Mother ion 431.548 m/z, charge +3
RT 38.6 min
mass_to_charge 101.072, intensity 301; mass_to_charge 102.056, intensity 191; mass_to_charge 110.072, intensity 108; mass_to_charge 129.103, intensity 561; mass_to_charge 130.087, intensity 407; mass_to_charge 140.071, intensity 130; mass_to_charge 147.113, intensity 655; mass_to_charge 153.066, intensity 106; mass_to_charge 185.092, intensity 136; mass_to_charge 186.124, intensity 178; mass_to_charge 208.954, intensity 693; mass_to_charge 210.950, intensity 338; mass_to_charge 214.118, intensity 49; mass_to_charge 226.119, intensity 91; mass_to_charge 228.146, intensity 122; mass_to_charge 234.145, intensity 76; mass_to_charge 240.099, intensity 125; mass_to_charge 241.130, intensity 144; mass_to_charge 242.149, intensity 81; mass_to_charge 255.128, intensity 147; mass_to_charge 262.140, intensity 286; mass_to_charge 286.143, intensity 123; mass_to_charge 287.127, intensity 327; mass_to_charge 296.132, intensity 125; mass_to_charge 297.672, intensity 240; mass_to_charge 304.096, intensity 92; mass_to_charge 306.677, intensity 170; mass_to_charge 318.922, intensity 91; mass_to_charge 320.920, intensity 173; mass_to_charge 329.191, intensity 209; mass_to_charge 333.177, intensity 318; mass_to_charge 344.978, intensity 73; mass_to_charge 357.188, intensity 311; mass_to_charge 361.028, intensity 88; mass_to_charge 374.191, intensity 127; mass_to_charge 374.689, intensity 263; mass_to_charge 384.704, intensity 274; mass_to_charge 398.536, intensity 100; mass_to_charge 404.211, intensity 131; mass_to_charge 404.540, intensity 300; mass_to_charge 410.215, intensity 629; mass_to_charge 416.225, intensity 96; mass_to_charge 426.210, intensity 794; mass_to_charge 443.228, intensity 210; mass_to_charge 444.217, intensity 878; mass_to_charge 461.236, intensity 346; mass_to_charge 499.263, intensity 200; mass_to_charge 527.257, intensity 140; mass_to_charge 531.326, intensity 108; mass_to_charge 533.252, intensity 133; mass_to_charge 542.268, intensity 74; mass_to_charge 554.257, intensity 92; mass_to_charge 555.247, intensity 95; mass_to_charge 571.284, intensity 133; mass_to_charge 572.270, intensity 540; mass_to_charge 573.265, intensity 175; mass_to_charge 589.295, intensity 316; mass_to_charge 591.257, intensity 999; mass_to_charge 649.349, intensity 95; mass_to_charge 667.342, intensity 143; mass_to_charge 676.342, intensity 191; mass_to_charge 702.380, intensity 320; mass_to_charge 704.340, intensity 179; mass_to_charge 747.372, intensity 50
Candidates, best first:
#1 RAESM[Oxidation]LQQADK (confidence 99%)
Elemental formula: C51H89N17O20S
Theoretical neutral mass: 1291.6190 Da
Explained intensity: 64%
Observed mass: 1291.622 Da
Peak identities:
mass_to_charge 101.072, intensity 301, label immonium Q; mass_to_charge 102.056, intensity 191, label immonium E; mass_to_charge 110.072, intensity 108, label unassigned; mass_to_charge 129.103, intensity 561, label y1-18; mass_to_charge 130.087, intensity 407, label y1-17; mass_to_charge 140.071, intensity 130, label unassigned; mass_to_charge 147.113, intensity 655, label y1; mass_to_charge 153.066, intensity 106, label unassigned; mass_to_charge 185.092, intensity 136, label unassigned; mass_to_charge 186.124, intensity 178, label unassigned; mass_to_charge 208.954, intensity 693, label unassigned; mass_to_charge 210.950, intensity 338, label unassigned; mass_to_charge 214.118, intensity 49, label unassigned; mass_to_charge 226.119, intensity 91, label unassigned; mass_to_charge 228.146, intensity 122, label b2; mass_to_charge 234.145, intensity 76, label unassigned; mass_to_charge 240.099, intensity 125, label unassigned; mass_to_charge 241.130, intensity 144, label unassigned; mass_to_charge 242.149, intensity 81, label int LQ; mass_to_charge 255.128, intensity 147, label unassigned; mass_to_charge 262.140, intensity 286, label y2; mass_to_charge 286.143, intensity 123, label y5-18^2+; mass_to_charge 287.127, intensity 327, label b5-18^2+; mass_to_charge 296.132, intensity 125, label b5^2+; mass_to_charge 297.672, intensity 240, label unassigned; mass_to_charge 304.096, intensity 92, label unassigned; mass_to_charge 306.677, intensity 170, label unassigned; mass_to_charge 318.922, intensity 91, label unassigned; mass_to_charge 320.920, intensity 173, label unassigned; mass_to_charge 329.191, intensity 209, label a3; mass_to_charge 333.177, intensity 318, label y3; mass_to_charge 344.978, intensity 73, label unassigned; mass_to_charge 357.188, intensity 311, label b3; mass_to_charge 361.028, intensity 88, label unassigned; mass_to_charge 374.191, intensity 127, label unassigned; mass_to_charge 374.689, intensity 263, label unassigned; mass_to_charge 384.704, intensity 274, label unassigned; mass_to_charge 398.536, intensity 100, label unassigned; mass_to_charge 404.211, intensity 131, label unassigned; mass_to_charge 404.540, intensity 300, label unassigned; mass_to_charge 410.215, intensity 629, label p-64^3+; mass_to_charge 416.225, intensity 96, label a4; mass_to_charge 426.210, intensity 794, label b4-18; mass_to_charge 443.228, intensity 210, label y4-18; mass_to_charge 444.217, intensity 878, label b4; mass_to_charge 461.236, intensity 346, label y4; mass_to_charge 499.263, intensity 200, label unassigned; mass_to_charge 527.257, intensity 140, label b5-64; mass_to_charge 531.326, intensity 108, label unassigned; mass_to_charge 533.252, intensity 133, label y9^2+; mass_to_charge 542.268, intensity 74, label unassigned; mass_to_charge 554.257, intensity 92, label unassigned; mass_to_charge 555.247, intensity 95, label unassigned; mass_to_charge 571.284, intensity 133, label y5-18; mass_to_charge 572.270, intensity 540, label y5-17; mass_to_charge 573.265, intensity 175, label unassigned; mass_to_charge 589.295, intensity 316, label y5; mass_to_charge 591.257, intensity 999, label b5; mass_to_charge 649.349, intensity 95, label unassigned; mass_to_charge 667.342, intensity 143, label unassigned; mass_to_charge 676.342, intensity 191, label a6; mass_to_charge 702.380, intensity 320, label y6; mass_to_charge 704.340, intensity 179, label b6; mass_to_charge 747.372, intensity 50, label unassigned

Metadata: Species: Homo sapiens. Experimental condition: method: Q Exactive, LC-MS/MS. The digestion used trypsin. Fragmentation used: HCD.